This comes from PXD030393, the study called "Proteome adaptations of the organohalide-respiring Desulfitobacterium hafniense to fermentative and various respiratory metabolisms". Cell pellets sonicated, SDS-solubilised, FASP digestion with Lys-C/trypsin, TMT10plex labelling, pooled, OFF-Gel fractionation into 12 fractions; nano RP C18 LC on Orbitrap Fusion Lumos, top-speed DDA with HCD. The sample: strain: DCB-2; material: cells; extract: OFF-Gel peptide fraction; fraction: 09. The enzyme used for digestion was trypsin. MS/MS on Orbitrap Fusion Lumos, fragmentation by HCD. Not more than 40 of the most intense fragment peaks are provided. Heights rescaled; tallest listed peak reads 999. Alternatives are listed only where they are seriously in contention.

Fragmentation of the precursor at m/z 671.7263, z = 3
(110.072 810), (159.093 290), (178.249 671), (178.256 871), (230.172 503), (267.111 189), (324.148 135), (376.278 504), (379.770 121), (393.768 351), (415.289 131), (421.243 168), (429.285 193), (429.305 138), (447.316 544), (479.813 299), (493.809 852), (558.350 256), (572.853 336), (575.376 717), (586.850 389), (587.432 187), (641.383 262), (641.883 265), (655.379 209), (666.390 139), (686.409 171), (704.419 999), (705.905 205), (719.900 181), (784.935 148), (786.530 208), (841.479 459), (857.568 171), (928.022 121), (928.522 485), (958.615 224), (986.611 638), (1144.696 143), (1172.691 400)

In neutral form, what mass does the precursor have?
It comes to 2012.157 Da, via (m/z − 1.00728) × 3.

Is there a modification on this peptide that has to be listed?
Yes, the peptide has a TMT 6/10/11-plex tag on the N-terminus, a TMT 6/10/11-plex tag on K1 and a TMT 6/10/11-plex tag on K11.

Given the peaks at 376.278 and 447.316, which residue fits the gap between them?
The two peaks differ by 71.038; this matches alanine (A), residue mass 71.037.

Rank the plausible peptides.
(+229.16)-K(+229.16)AQAEWHEQAK(+229.16) - 0.99

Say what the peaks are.
y1 376.278, y2 447.316, y3 575.376, y4 704.419, y5 841.479, y5^2 421.243, b1 587.432, b3 786.530, b3^2 393.768, b4 857.568, b4^2 429.285, b5 986.611, b5^2 493.809, b6 1172.691, b6^2 586.850, b7^2 655.379, b8^2 719.900, y2-H2O 429.305, y3-NH3 558.350, y4-H2O 686.409, a5 958.615, a6 1144.696, internal HE 267.111, internal WH 324.148, imm H 110.072, imm W 159.093, intact tag 230.172

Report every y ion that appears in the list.
y1, y2, y3, y4 and y5.